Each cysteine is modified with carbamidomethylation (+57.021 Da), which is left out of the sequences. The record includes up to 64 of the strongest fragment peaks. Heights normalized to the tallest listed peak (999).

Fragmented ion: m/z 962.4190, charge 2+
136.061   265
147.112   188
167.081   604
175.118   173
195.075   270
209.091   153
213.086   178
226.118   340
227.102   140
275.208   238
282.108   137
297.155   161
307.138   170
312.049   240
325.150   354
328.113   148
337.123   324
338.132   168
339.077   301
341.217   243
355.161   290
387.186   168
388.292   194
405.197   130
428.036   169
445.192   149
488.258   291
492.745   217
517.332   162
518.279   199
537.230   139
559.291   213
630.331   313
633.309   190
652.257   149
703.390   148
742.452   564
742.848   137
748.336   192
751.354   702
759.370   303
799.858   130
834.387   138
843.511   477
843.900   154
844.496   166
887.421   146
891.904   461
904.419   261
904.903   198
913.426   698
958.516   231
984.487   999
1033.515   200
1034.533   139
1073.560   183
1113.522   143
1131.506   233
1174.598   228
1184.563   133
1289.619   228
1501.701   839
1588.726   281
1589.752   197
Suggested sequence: ASPS[Phospho]PDDTDDTPQELKK
Match confidence: probable, 90%
Close rivals: AS[Phospho]PSPDDTDDTPQELKK (outside chance, 10%)
Too few site-determining ions to place the modification firmly.
Mods: phosphorylation on S4; Molecular formula: C76H123N20O36P; Neutral mass: 1922.823 Da; Residues whose order the peaks leave open: A1-S4, P5-D6, D10-T11, P12-Q13
Fragment annotation (best match):
y13 1501.701
y13(2+) 751.354
prec-H3PO4(2+) 913.426
y6 742.452
b4-H3PO4 325.150
PQE internal 355.161
y2 275.208
y8 958.516
y10 1174.598
y11 1289.619
y3 388.292
y1 147.112
y9 1073.560
y4 517.332
b7-H3PO4 652.257
PDD internal 328.113
b6-H3PO4 537.230
y15-H3PO4(2+) 834.387
y13-NH3(2+) 742.848

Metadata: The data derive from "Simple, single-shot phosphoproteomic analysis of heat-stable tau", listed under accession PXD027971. Organisms in this study: Macaca mulatta and Rattus norvegicus. Conditions of this sample: material: dorsolateral prefrontal cortex; time: 25.3 years of age; age group: aged; extract: heat-stable fraction, TiO2 phosphopeptide enrichment. The proteins had been digested by trypsin. Which instrument? Q Exactive.